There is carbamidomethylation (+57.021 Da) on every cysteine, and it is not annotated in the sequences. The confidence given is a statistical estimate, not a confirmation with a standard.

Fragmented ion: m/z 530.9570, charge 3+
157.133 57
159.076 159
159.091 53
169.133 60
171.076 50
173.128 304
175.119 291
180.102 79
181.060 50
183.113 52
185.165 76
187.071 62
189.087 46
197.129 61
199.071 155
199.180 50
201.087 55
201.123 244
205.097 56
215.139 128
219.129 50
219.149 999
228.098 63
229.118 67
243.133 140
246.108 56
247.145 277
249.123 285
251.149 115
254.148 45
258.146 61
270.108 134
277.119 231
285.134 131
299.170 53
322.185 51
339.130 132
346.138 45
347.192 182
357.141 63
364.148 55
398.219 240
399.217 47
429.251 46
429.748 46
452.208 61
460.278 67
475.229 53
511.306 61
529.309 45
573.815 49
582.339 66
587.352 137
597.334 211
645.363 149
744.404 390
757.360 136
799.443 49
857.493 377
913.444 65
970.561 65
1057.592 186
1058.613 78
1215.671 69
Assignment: VFESASILFHLAEK, 99%
Modifications: none; Chemical formula: C75H115N17O21; Monoisotopic mass: 1589.8453 Da; Precursor error: +2.4 ppm; Explained intensity: 45%; Backbone bonds with an ion: 9 of 13; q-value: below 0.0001; From protein: Glutathione S-transferase family protein (SPO0953, Q5LUU9); Observed mass: 1589.849 Da; Residues the ladder does not order: V1-F2, S4-A5, A12-K14
Fragment ions: {"a2": 219.149, "y6": 744.404, "y7": 857.493, "b2": 247.145, "internal-LFH": 398.219, "y5": 597.334, "y9": 1057.592, "y3": 347.192, "y11": 1215.671, "y4": 460.278, "y8": 970.561, "internal-SAS-H2O": 228.098, "internal-ILFH": 511.306, "y2-H2O": 258.146, "internal-SAS": 246.108, "internal-FES": 364.148, "y5++": 299.170, "internal-HLA": 322.185, "y7++": 429.251, "y9++": 529.309, "internal-FES-H2O": 346.138}

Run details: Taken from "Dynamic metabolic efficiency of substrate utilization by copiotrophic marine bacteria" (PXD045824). Species listed for the study: Alteromonas macleodii and Ruegeria pomeroyi DSS-3. Recorded for this sample: strain: DSS-3; material: cells; medium: acetate. Digestion enzyme: trypsin. The instrument was Orbitrap Fusion.